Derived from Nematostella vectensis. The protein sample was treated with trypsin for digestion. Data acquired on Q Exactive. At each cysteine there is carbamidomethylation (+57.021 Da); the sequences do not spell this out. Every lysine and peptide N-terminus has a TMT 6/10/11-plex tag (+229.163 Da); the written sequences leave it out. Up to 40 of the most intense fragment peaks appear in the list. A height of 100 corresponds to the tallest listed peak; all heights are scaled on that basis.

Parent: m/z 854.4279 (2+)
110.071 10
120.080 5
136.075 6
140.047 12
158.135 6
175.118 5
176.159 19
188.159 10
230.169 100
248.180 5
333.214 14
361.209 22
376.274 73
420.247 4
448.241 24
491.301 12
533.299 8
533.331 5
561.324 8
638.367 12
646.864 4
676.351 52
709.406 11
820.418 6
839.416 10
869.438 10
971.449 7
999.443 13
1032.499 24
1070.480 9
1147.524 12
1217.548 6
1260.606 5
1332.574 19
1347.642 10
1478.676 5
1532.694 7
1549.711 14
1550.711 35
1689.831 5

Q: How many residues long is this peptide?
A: The peptide has 10 residues.

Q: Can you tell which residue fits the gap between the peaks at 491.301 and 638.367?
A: That is a gap of 147.066, so it matches phenylalanine (F) (residue mass 147.068).

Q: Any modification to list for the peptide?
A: None to report.

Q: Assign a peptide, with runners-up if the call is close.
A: MSIDYCAFDK 0.99

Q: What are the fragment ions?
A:
120.080 imm. F
136.075 imm. Y
230.169 intact tag
333.214 a1+
361.209 b1+
376.274 y1+
420.247 a2+
448.241 b2+
491.301 y2+
533.331 a3+
561.324 b3+
638.367 y3+
676.351 b4+
709.406 y4+
839.416 b5+
869.438 y5+
971.449 a6+
999.443 b6+
1032.499 y6+
1070.480 b7+
1147.524 y7+
1217.548 b8+
1260.606 y8+
1332.574 b9+
1347.642 y9+